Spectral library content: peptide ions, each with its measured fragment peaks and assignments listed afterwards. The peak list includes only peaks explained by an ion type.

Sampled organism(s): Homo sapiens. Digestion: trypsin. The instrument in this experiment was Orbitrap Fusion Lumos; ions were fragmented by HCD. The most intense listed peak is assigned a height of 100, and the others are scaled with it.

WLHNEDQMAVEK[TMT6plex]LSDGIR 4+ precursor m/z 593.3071
110.071|10.8 <immonium H>
158.092|3.8 <y1-NH3>
159.091|17.6 <immonium W>
175.118|18.5 <y1>
230.170|20.7 <cleaved tag>
244.093|4.9 <int. NE>
251.150|5.6 <int. LH>
252.109|8.0 <int. HN>
345.225|69.0 <y3>
381.152|5.7 <int. HNE>
389.663|9.4 <b6-NH3++>
398.175|7.5 <b6++>
437.230|14.2 <b3>
453.692|5.4 <b7-NH3++>
460.251|7.0 <y4>
462.205|6.4 <b7++>
487.308|10.3 <int. EK[TMT6plex]>
496.179|14.2 <int. HNED>
509.317|26.3 <y7++>
547.284|19.7 <y5>
551.273|4.8 <b4>
564.833|8.2 <y8-H2O++>
573.839|62.6 <y8++>
586.376|7.9 <int. VEK[TMT6plex]>
623.373|94.0 <y9++>
650.385|3.8 <y10-NH3++>
657.414|4.5 <int. AVEK[TMT6plex]>
658.891|100.0 <y10++>
660.367|13.1 <y6>
673.405|7.8 <int. K[TMT6plex]LSD>
680.315|8.4 <b5>
724.411|33.8 <y11++>
778.320|6.9 <b6-NH3>
779.931|8.1 <y12-NH3++>
788.446|4.5 <y12++>
795.343|18.2 <b6>
895.403|4.2 <a7>
906.379|8.9 <b7-NH3>
923.401|35.7 <b7>
1054.446|5.1 <b8>
Confidence in the match: 0.99

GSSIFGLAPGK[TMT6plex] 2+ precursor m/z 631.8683
120.080|4.4 <immonium F>
205.097|3.2 <int. FG>
214.082|5.8 <b3-H2O>
230.170|7.7 <cleaved tag>
233.165|1.3 <int. IF-CO>
261.159|1.1 <int. IF>
318.181|6.1 <int. IFG>
327.167|4.1 <b4-H2O>
376.276|13.0 <y1>
386.246|1.5 <y6++>
389.219|1.7 <int. FGLA>
433.298|6.2 <y2>
512.341|1.1 <y3-H2O>
530.351|100.0 <y3>
531.255|1.1 <b6-H2O>
601.387|36.5 <y4>
644.342|1.1 <b7-H2O>
714.471|5.7 <y5>
771.493|20.0 <y6>
918.562|10.9 <y7>
Confidence in the match: 0.99

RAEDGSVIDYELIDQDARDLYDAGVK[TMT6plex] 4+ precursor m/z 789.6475
136.075|66.1 <immonium Y>
229.118|12.8 <int. ID>
230.170|33.5 <cleaved tag>
251.102|16.1 <int. DY-CO>
279.098|12.7 <int. DY>
293.114|7.4 <int. YE>
376.276|97.3 <y1>
408.139|7.9 <int. DYE>
414.717|5.3 <b8++>
455.191|5.5 <b4-NH3>
472.218|40.6 <b4>
475.344|30.6 <y2>
532.365|66.5 <y3>
598.257|7.8 <b6-H2O>
603.403|41.8 <y4>
616.267|20.5 <b6>
668.874|25.8 <y10++>
687.341|17.4 <a7>
715.337|47.8 <b7>
718.429|29.8 <y5>
781.905|5.2 <y12-NH3++>
828.418|21.3 <b8>
847.930|32.0 <y13++>
881.495|5.8 <y6>
904.474|21.2 <y14++>
927.443|6.4 <b25+++>
943.448|100.0 <b9>
961.015|9.6 <y15++>
1025.531|6.0 <y16++>
1081.502|47.0 <b19++>
1106.501|11.6 <b10>
1138.046|10.6 <b20++>
1219.566|9.6 <b21++>
1235.553|43.3 <b11>
1348.629|12.3 <b12>
Confidence in the match: 0.99

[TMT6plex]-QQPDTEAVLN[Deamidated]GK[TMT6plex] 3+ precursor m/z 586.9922
213.086|8.0 <int. PD>
230.170|13.9 <cleaved tag>
231.097|4.8 <int. TE>
296.124|11.2 <int. PDT-H2O>
302.134|2.7 <int. TEA>
314.134|3.3 <int. PDT>
331.208|4.2 <y4++>
358.228|9.5 <b1>
376.276|9.2 <y1>
433.297|49.9 <y2>
443.176|3.0 <int. PDTE>
458.293|3.7 <a2>
486.287|56.9 <b2>
514.215|2.0 <int. PDTEA>
530.313|6.1 <y3-H2O>
548.324|100.0 <y3>
643.398|4.8 <y4-H2O>
661.407|53.4 <y4>
698.366|25.4 <b4>
760.476|3.4 <y5>
781.403|15.7 <b5-H2O>
799.415|13.4 <b5>
900.460|4.2 <a6>
910.444|1.5 <b6-H2O>
928.456|38.7 <b6>
971.496|7.2 <a7>
981.482|2.8 <b7-H2O>
999.492|59.2 <b7>
1098.559|15.5 <b8>
Confidence in the match: 0.99